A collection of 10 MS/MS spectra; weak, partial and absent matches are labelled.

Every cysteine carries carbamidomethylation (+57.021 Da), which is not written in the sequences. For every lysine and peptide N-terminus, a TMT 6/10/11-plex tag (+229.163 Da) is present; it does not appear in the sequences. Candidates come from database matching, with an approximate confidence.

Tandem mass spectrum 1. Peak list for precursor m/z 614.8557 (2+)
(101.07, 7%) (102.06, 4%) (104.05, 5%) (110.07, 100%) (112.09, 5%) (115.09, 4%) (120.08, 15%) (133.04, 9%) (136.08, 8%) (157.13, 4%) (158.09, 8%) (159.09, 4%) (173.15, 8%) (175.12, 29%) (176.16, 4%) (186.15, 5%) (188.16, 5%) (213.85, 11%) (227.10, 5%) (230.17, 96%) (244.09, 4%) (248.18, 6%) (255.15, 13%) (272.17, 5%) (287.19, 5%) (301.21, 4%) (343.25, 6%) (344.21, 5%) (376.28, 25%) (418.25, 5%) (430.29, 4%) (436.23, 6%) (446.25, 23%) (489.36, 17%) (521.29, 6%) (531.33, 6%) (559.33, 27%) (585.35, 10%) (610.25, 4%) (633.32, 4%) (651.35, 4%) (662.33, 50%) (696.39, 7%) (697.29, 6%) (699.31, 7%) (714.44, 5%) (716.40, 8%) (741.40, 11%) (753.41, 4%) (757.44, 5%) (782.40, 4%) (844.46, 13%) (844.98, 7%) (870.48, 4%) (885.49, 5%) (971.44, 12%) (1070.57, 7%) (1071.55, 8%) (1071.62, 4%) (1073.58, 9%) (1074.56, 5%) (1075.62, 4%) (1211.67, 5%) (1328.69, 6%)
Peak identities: {"y1 +R": 175.12, "y2 +P": 272.17, "y6": 757.44, "y7 +Q": 885.49, "b1 +N": 344.21, "b3 +QL": 585.35, "b4 +M": 716.40, "b5 +Q": 844.46, "y1-NH3": 158.09, "y2-NH3": 255.15, "Imm-Q": 101.07, "Imm-M": 104.05, "Imm-R-NH3": 112.09, "cleaved tag": 230.17}
Candidates:
1. NQLMQLPR [fairly high, 90%]

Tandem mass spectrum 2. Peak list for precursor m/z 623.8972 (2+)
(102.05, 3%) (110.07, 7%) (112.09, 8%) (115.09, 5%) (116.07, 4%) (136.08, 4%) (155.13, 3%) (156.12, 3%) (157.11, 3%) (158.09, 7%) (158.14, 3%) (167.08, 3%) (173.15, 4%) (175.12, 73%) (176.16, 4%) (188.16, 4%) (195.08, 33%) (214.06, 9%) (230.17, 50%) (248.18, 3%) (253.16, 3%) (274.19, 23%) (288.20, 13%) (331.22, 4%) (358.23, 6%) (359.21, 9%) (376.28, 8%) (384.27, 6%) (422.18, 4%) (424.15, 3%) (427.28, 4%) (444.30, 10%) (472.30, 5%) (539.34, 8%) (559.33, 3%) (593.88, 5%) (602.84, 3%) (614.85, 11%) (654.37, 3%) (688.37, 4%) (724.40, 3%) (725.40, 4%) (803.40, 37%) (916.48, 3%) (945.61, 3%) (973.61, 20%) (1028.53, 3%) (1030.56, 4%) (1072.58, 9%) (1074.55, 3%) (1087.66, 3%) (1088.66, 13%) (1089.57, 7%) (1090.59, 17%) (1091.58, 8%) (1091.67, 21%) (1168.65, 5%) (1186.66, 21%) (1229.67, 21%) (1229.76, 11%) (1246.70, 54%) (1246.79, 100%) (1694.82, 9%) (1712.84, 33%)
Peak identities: {"y1 +R": 175.12, "y2 +V": 274.19, "b5": 973.61, "y1-H2O": 157.11, "y1-NH3": 158.09, "a5": 945.61, "precursor": 1246.79, "Imm-E": 102.05, "Imm-R-NH3": 112.09, "cleaved tag": 230.17}
Candidates:
1. KSGIEVR [low, 50%]
2. none of these [low, 50%]

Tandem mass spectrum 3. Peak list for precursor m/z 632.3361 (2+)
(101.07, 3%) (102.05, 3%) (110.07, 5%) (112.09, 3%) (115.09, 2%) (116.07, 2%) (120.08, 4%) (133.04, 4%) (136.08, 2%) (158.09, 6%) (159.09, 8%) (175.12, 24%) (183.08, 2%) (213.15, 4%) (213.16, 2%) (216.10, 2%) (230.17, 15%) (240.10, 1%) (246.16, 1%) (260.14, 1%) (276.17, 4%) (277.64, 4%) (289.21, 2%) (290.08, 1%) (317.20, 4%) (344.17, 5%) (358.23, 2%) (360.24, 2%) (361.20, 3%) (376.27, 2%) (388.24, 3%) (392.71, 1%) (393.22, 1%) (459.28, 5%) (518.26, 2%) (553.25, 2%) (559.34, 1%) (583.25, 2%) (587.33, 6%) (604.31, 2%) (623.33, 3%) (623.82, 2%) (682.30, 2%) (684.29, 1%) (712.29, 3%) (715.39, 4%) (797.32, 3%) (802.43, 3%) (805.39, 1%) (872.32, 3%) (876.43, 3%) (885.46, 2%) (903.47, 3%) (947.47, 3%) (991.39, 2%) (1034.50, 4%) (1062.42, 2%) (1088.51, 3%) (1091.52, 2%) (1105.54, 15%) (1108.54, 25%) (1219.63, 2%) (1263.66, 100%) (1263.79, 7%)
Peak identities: {"y1 +R": 175.12, "y2 +W": 361.20, "y6": 805.39, "y7 +A": 876.43, "y8 +A": 947.47, "b1 +S": 317.20, "b2 +A": 388.24, "b3 +A": 459.28, "b4 +Q": 587.33, "b5 +Q": 715.39, "b6 +S": 802.43, "b7 +T": 903.47, "y1-NH3": 158.09, "y2-NH3": 344.17, "b7-H2O": 885.46, "a1": 289.21, "a2": 360.24, "a4": 559.34, "precursor-H2O(2+)": 623.33, "precursor-NH3(2+)": 623.82, "precursor": 1263.66, "Imm-Q": 101.07, "Imm-R-NH3": 112.09, "Imm-W": 159.09, "cleaved tag": 230.17}
Candidates:
1. SAAQQSTWR [high, 99%]

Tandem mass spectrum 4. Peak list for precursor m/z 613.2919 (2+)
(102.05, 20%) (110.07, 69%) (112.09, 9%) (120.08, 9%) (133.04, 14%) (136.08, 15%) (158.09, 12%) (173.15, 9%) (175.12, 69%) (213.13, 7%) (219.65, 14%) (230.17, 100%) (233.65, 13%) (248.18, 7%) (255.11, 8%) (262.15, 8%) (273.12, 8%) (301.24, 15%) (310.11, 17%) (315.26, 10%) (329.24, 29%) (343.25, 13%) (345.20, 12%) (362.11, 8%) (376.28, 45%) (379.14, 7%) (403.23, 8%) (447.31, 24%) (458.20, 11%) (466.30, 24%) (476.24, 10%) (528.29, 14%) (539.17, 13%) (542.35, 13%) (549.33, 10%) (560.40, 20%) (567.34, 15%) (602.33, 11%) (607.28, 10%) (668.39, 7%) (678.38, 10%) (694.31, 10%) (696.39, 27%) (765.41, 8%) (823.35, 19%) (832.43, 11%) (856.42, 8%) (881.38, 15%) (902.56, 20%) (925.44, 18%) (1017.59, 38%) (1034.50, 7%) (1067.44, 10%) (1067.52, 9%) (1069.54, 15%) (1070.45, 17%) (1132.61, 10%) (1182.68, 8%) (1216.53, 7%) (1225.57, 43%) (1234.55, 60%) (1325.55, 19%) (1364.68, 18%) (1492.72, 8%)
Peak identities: {"y1 +R": 175.12, "y3 +ID": 403.23, "y7": 881.38, "b1 +D": 345.20, "b2 +M": 476.24, "b3 +M": 607.28, "b4 +S": 694.31, "b5 +E": 823.35, "y1-NH3": 158.09, "y2-NH3": 273.12, "precursor": 1225.57, "Imm-E": 102.05, "Imm-R-NH3": 112.09, "cleaved tag": 230.17}
Candidates:
1. DMMSEIDR [fairly high, 90%]

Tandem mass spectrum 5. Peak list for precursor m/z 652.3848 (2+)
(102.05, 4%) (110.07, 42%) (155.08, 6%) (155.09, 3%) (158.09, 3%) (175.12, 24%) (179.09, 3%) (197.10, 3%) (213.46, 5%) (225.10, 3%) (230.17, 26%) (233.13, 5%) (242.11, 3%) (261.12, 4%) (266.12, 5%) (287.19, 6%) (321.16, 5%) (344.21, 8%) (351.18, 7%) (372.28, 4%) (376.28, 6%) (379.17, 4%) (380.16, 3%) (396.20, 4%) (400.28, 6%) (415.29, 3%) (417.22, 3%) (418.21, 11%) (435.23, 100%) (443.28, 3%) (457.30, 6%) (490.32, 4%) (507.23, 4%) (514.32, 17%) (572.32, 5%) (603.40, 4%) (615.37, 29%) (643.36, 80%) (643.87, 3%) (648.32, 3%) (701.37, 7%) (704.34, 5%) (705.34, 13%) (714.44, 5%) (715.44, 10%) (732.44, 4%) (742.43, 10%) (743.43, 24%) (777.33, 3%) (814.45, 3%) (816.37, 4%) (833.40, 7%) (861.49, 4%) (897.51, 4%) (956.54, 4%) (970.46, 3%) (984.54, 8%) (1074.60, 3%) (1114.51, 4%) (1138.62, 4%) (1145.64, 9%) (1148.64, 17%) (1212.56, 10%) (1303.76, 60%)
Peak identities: {"y1 +K": 376.28, "y2 +N": 490.32, "y3 +L": 603.40, "y4 +E": 732.44, "y5 +E": 861.49, "b1 +N": 344.21, "b2 +V": 443.28, "b3 +E": 572.32, "b4 +E": 701.37, "b5 +L": 814.45, "y4-H2O": 714.44, "a2": 415.29, "precursor-NH3(2+)": 643.87, "precursor": 1303.76, "Imm-E": 102.05, "cleaved tag": 230.17}
Candidates:
1. NVEELNK [fairly high, 90%]

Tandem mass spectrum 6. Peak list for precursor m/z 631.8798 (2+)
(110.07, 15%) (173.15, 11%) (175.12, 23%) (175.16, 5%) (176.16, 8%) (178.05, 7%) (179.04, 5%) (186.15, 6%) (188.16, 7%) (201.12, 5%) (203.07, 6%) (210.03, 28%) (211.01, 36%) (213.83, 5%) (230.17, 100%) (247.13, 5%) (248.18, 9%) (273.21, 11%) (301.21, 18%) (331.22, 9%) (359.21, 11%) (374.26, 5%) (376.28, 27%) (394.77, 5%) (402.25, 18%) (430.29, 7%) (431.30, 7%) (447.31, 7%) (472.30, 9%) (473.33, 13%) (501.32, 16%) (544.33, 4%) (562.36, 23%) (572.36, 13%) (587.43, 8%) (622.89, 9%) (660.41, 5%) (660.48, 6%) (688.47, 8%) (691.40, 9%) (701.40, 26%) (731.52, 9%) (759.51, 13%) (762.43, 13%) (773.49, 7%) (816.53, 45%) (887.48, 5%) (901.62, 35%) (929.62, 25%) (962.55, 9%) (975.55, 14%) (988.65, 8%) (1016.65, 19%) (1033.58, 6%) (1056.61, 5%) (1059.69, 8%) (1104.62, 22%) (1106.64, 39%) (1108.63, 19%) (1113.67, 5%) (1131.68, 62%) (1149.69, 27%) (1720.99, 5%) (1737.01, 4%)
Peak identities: {"y1 +K": 376.28, "y2 +W": 562.36, "y3 +E": 691.40, "y4 +A": 762.43, "y6 +TV": 962.55, "b1 +A": 301.21, "b2 +T": 402.25, "b3 +V": 501.32, "b4 +A": 572.36, "b5 +E": 701.40, "b6 +W": 887.48, "a1": 273.21, "a2": 374.26, "a3": 473.33, "cleaved tag": 230.17}
Candidates:
1. ATVAEWK [high, 99%]

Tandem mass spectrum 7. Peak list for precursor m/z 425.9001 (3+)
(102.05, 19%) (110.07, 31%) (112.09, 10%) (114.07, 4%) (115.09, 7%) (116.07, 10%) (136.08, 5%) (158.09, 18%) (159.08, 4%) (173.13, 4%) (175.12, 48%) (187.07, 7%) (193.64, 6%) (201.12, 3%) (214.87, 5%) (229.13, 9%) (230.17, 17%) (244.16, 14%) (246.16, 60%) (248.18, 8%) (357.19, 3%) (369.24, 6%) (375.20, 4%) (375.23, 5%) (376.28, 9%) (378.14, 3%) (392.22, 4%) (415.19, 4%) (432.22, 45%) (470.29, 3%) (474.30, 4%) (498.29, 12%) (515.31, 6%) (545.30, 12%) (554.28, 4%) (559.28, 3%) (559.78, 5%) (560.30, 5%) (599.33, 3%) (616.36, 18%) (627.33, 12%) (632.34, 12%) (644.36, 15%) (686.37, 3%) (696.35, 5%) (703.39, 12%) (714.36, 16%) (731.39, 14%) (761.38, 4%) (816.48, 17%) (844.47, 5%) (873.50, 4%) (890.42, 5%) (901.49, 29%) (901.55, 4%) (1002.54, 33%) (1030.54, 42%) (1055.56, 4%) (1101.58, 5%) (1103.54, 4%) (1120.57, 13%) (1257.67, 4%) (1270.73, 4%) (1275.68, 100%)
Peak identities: {"y1 +R": 175.12, "y2 +A": 246.16, "y3 +E": 375.20, "y4 +G": 432.22, "y5 +L": 545.30, "y6 +S": 632.34, "y7 +E": 761.38, "y8 +E": 890.42, "b1(2+) +R": 193.64, "b2 +E": 515.31, "b3 +E": 644.36, "b4 +S": 731.39, "b5 +L": 844.47, "b6 +G": 901.49, "b7 +E": 1030.54, "b8 +A": 1101.58, "y1-NH3": 158.09, "y2-NH3": 229.13, "y3-H2O": 357.19, "y4-NH3": 415.19, "b2-NH3": 498.29, "b3-NH3": 627.33, "b4-NH3": 714.36, "a3": 616.36, "a4": 703.39, "a5": 816.48, "a6": 873.50, "a7": 1002.54, "precursor": 1275.68, "int(GE-CO)": 159.08, "int(SL-CO)": 173.13, "int(GE)": 187.07, "int(SL)": 201.12, "Imm-E": 102.05, "Imm-R-NH3": 112.09, "cleaved tag": 230.17}
Candidates:
1. REESLGEAR [high, 99%]

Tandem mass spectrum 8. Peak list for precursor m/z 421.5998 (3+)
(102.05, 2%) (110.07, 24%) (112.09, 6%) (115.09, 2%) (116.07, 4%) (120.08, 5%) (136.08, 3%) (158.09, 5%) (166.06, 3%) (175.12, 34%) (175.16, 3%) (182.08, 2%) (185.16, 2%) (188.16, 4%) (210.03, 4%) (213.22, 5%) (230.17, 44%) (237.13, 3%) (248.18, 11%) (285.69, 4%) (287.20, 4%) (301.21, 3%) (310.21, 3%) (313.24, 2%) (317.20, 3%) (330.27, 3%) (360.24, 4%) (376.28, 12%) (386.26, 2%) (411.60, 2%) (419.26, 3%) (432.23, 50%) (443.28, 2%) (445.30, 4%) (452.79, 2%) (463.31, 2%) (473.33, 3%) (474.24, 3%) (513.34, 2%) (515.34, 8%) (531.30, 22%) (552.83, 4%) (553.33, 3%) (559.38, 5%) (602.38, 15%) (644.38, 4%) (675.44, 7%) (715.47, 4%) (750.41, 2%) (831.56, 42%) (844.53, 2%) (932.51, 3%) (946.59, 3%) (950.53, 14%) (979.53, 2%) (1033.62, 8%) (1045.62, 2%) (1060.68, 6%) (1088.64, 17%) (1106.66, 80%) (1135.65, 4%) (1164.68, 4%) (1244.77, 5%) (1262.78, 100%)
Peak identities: {"y1 +R": 175.12, "y3(2+) +SK": 310.21, "y5 +VI": 831.56, "y6 +D": 946.59, "b1 +S": 317.20, "b2 +D": 432.23, "b3 +V": 531.30, "b4 +I": 644.38, "y1-NH3": 158.09, "y3-NH3": 602.38, "y4-NH3": 715.47, "precursor": 1262.78, "Imm-R-NH3": 112.09, "cleaved tag": 230.17}
Candidates:
1. SDVISKR [high, 98%]

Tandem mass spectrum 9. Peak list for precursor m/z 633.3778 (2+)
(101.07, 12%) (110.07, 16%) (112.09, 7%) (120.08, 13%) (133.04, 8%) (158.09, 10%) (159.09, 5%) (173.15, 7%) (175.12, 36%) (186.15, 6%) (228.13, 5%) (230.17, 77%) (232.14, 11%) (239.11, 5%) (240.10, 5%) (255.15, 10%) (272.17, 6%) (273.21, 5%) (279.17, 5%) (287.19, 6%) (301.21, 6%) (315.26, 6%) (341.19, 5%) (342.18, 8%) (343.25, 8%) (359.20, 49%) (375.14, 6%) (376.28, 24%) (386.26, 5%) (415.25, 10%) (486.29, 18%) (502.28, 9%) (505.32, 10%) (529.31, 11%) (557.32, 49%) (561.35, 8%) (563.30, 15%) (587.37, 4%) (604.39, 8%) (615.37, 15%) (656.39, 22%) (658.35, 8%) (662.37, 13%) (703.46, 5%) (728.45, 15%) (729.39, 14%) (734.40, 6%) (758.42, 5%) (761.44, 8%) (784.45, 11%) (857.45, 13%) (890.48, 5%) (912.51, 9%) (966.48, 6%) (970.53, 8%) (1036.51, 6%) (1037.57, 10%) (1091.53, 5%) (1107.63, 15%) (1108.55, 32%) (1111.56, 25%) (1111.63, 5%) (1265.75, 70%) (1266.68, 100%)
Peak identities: {"y1 +K": 376.28, "y2 +E": 505.32, "y3 +V": 604.39, "y4 +V": 703.46, "b1 +G": 287.19, "b3 +FE": 563.30, "b4 +V": 662.37, "b5 +V": 761.44, "b6 +E": 890.48, "precursor": 1265.75, "Imm-F": 120.08, "cleaved tag": 230.17}
Candidates:
1. GFEVVEK [fairly high, 90%]

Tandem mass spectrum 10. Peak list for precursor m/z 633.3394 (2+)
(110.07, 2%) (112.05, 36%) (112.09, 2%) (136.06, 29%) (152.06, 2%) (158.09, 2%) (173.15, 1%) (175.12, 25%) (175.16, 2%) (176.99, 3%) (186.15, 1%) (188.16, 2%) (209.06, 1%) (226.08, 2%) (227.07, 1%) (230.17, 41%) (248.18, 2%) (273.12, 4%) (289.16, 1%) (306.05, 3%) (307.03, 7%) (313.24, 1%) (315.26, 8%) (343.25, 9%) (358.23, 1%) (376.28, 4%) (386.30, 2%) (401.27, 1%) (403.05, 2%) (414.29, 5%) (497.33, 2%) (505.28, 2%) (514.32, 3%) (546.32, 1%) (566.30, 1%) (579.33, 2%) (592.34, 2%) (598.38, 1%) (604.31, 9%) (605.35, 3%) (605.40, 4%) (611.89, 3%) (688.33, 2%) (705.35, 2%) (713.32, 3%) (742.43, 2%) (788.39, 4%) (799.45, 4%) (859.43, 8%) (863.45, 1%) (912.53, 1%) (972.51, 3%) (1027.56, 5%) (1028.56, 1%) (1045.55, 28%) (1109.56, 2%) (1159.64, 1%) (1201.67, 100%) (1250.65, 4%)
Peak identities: {"y1 +R": 175.12, "y6": 604.31, "y7 +T": 705.35, "b1 +L": 343.25, "b2 +A": 414.29, "b7": 863.45, "y1-NH3": 158.09, "y2-NH3": 273.12, "y7-NH3": 688.33, "y8-CH4SO": 788.39, "y9-CH4SO": 859.43, "b3-CH4SO": 497.33, "b4-CH4SO": 598.38, "b6-CH4SO": 742.43, "b7-CH4SO": 799.45, "b8-CH4SO": 912.53, "b9-CH4SO": 1027.56, "a1": 315.26, "a2": 386.30, "Imm-R-NH3": 112.09, "cleaved tag": 230.17}
Candidates:
1. LAM(ox)TGSGIDR [high, 99%]

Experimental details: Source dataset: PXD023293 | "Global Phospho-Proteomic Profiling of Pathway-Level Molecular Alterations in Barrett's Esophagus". The sample analysed here came from Homo sapiens. enzyme=trypsin. The mass spectrometer used for acquisition was Q Exactive HF-X. These are deconvoluted peaks, so an ion of higher charge, the precursor included, can appear at its 1+ m/z.